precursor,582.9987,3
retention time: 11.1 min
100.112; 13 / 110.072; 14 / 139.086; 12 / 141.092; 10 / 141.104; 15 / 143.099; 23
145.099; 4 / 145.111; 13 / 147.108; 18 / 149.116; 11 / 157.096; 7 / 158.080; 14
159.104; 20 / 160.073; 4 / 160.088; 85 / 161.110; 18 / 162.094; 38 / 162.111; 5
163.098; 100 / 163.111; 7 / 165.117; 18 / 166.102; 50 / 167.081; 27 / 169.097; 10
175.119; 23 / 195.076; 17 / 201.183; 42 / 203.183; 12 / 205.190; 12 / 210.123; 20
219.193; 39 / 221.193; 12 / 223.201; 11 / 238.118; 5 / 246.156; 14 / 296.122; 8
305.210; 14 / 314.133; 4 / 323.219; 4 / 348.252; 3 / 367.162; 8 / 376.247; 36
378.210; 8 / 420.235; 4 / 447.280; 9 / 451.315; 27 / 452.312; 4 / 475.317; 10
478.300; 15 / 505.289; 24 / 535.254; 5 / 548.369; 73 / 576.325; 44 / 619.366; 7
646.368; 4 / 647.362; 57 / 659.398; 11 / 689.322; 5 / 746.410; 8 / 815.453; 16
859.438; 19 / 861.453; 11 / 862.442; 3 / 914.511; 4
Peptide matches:
#1 (+304.21)-AEAAPAASPEPK(+304.21), very strong
Calculated mass: 1745.9773 Da
Intensity explained: 28%
Bonds covered: 7 of 11
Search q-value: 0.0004
Neutral mass: 1745.974 Da
Residues the ladder does not order: P5-A6, A7-E10
Peak assignments: y1 at 451.315, y2 at 548.369, b1 at 376.247, b2 at 505.289, b3 at 576.325, b4 at 647.362, b6 at 815.453, y3-H2O at 659.398, y6-H2O at 914.511, a1 at 348.252, a4 at 619.366, internal-SPE-H2O at 296.122, internal-SPE at 314.133, cleaved tag at 305.210

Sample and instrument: The sample was obtained from Acanthochromis polyacanthus. Sample conditions: material: whole brain; time: juvenile, 5 weeks old; extract: protein, tryptic peptides, SCX fractionated; mixed channels: control and elevated CO2 (short-term, long-term, inter-generational) for sensitive and tolerant parental phenotypes. Digestion protease: trypsin. Mass spectrometer used: Q Exactive HF.